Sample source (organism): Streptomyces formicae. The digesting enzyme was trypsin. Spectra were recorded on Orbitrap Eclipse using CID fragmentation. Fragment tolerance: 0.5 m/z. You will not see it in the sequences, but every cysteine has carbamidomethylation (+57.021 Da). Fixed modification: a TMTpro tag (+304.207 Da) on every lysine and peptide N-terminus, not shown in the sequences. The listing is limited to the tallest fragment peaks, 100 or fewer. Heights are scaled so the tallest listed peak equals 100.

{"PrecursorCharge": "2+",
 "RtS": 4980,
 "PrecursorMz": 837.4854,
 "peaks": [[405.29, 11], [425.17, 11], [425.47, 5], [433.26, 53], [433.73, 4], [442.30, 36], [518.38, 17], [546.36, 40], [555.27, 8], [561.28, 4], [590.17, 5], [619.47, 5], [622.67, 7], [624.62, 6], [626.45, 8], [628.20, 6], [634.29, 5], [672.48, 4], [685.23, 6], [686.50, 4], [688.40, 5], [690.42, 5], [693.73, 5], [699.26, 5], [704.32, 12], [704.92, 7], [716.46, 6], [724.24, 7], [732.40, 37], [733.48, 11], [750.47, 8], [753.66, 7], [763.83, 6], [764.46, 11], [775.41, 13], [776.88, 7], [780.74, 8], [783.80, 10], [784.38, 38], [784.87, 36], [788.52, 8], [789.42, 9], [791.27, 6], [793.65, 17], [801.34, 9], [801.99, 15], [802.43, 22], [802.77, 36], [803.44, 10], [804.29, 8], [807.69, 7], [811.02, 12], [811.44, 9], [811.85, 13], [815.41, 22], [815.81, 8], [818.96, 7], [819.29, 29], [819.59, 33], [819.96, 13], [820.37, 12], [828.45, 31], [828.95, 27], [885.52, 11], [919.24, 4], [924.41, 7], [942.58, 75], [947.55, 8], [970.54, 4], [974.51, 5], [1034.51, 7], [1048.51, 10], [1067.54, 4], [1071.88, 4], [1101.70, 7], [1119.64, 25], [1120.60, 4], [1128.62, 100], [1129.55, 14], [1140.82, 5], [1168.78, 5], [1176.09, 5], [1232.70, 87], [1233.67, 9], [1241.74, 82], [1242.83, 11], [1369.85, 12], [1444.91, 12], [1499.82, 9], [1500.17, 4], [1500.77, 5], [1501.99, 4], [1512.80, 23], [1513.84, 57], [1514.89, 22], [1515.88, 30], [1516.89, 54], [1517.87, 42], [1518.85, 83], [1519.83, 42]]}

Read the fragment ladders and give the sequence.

The uncharged mass of the precursor at m/z 837.4854 (2+) is 1672.956 Da.

y series read C-terminus first; origin at water plus a proton (19.018):
y ion 442.30: +423.28 = an unresolved gap
y ion 555.27: +112.97 = L/I
y ion 626.45: +71.18 = A
y ion 885.52: +259.07 = a mass that would fit C(+57.02) + V, or M + Q
y ion 942.58: +57.06 = G
y ion 1128.62: +186.04 = W
y ion 1241.74: +113.12 = L/I
Beyond the last y ion, up to the whole peptide (MH+): 432.22 = Q with the terminal +304.21

The b series goes from the N-terminus, and its starting value is a proton (1.007):
b1 433.26: +432.25 = Q with the terminal +304.21
b2 546.36: +113.10 = L/I
b3 732.40: +186.04 = W
b4 789.42: +57.02 = G
b6 947.55: +158.13 = a mass that would fit A + S, or G + T
b7 1048.51: +100.96 = T
b8 1119.64: +71.13 = A
b9 1232.70: +113.06 = L/I
b ion 1499.82: +267.12 = an unresolved gap
From the final b ion to the whole peptide (MH+ minus water): 156.13 = R

These steps get as far as QLWG<158.13>TAL<267.12>R, leaving the gaps open. L = Leu or Ile.

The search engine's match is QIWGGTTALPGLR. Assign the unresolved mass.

Gap 158.13 -> GT (158.069)
Gap 267.12 -> PGL (267.158)
Calculated mass 1672.959 Da; observed 1672.956 Da.

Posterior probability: 0.99
Assigned peaks:
mz,ion
405.29,a1
425.17,y4-NH3
433.26,b1
442.30,y4
518.38,a2
546.36,b2
555.27,y5
626.45,y6
704.32,a3
732.40,b3
733.48,b3 13C
789.42,b4
811.44,y8-NH3
885.52,y9
942.58,y10
947.55,b6
1048.51,b7
1101.70,b8-H2O
1119.64,b8
1120.60,b8 13C
1128.62,y11
1129.55,y11 13C
1232.70,b9
1233.67,b9 13C
1241.74,y12
1242.83,y12 13C
1369.85,b11-NH3
1499.82,b12